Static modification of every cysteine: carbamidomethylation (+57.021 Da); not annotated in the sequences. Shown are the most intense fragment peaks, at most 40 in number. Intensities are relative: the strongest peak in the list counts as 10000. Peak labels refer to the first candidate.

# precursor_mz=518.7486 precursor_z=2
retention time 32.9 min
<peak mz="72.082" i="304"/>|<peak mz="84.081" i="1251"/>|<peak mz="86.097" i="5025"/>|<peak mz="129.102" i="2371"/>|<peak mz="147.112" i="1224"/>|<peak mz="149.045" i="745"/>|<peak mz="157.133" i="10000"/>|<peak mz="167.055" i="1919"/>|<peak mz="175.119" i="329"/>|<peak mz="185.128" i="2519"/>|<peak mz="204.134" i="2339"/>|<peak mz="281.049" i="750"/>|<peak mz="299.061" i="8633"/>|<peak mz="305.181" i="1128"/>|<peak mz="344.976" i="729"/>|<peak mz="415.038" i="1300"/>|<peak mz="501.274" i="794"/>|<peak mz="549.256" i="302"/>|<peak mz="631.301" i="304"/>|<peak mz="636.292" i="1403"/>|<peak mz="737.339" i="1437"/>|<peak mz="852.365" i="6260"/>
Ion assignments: 86.097 is imm L/I, 157.133 is a2, 175.119 is y1, 185.128 is b2, 549.256 is y5, 636.292 is y6, 737.339 is y7, 852.365 is y8
Best hit: AIDTSSEASR (firm)
Calculated monoisotopic mass: 1035.4833 Da; Error: -0.6 ppm; Bonds covered: 5 of 9; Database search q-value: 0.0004; From protein: Methyl-accepting chemotaxis protein McpP (mcpP, Q88IY8); Position in protein: 447-456; Species: Pseudomonas putida

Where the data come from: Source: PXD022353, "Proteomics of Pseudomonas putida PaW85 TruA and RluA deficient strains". Sampled organism(s): Pseudomonas putida KT2440. Conditions of this sample: strain: PaW85 (KT2440 isogenic); material: whole cells; genotype: wild type; medium: M9 glucose + casamino acids; time: mid-log phase. Enzyme: trypsin. Acquisition instrument: LTQ Orbitrap XL.